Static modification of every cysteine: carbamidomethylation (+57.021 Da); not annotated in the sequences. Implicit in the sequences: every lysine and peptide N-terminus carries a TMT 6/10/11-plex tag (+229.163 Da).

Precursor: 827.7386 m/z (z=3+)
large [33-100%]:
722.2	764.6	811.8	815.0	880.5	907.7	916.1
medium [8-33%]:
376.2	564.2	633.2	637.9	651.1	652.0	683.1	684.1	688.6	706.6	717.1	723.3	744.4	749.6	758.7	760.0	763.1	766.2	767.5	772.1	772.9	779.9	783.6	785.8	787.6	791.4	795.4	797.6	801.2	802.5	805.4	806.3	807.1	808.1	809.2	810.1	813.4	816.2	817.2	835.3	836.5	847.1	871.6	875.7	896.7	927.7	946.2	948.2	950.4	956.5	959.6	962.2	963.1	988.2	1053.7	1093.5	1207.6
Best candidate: CWFLAWNPAGTLLASCGGDR
Chance of being right: 0.99
Also possible: none
Mods: only the fixed ones
Chemical formula: C108[13C]4H166N29[15N]O30S2
Precursor error: +0.3 ppm
Share of listed intensity explained: 23%
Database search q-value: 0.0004
Taxon: Homo sapiens
Order not fixed by the main ion series: C1-W6, P8-G10, C16-R20
Fragment annotation: 564.2 is y5, 633.2 is y6-H2O, 637.9 is y13²⁺, 651.1 is y6, 652.0 is y6+i, 717.1 is b10²⁺, 722.2 is y7, 767.5 is b11²⁺, 835.3 is y8, 916.1 is b14²⁺, 959.6 is b15²⁺, 1093.5 is b6, 1207.6 is b7

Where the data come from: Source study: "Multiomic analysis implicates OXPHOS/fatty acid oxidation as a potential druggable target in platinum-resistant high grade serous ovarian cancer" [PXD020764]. Species of origin: Homo sapiens. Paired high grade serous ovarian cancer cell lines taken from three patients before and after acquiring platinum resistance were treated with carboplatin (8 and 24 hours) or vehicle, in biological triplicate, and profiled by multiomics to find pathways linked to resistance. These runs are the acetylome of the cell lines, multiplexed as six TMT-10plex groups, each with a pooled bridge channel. Recorded for this sample: material: cells; health: high grade serous ovarian cancer; extract: acetyl-lysine peptide enrichment (acetylome); multiplexed conditions: cell line pairs (platinum-sensitive and resistant), carboplatin 8 h, 24 h or vehicle, plus bridge channel. Digestion protease: trypsin. Instrument used: Orbitrap Fusion. Fragmentation used: CID. Low-resolution MS/MS; allow 0.5 m/z on fragment masses.